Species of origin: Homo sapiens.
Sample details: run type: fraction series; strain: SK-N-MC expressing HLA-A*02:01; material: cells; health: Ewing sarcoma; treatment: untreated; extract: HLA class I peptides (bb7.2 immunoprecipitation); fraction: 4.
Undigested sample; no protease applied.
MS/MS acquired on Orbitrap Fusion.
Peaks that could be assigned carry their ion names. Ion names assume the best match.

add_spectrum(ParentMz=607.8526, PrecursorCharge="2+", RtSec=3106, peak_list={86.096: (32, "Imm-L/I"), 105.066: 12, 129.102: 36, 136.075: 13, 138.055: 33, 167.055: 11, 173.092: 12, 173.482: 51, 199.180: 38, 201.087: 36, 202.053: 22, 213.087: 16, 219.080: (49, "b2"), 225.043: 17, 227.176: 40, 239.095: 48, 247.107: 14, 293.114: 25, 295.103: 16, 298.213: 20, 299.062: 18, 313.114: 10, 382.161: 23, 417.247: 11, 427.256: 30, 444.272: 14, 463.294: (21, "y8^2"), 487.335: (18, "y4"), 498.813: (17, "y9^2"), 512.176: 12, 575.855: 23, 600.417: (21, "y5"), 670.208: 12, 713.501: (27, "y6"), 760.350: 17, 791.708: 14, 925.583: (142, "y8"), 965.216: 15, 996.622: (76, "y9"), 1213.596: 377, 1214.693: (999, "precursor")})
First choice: AM[Oxidation]APDILARKL
Reliability: 99%
Not ruled out: none in contention
Molecular formula: C53H95N15O15S | Mass error: +4.4 ppm | Matched intensity: 58% | Source protein: Protein phosphatase inhibitor 2 (PPP1R2, P41236)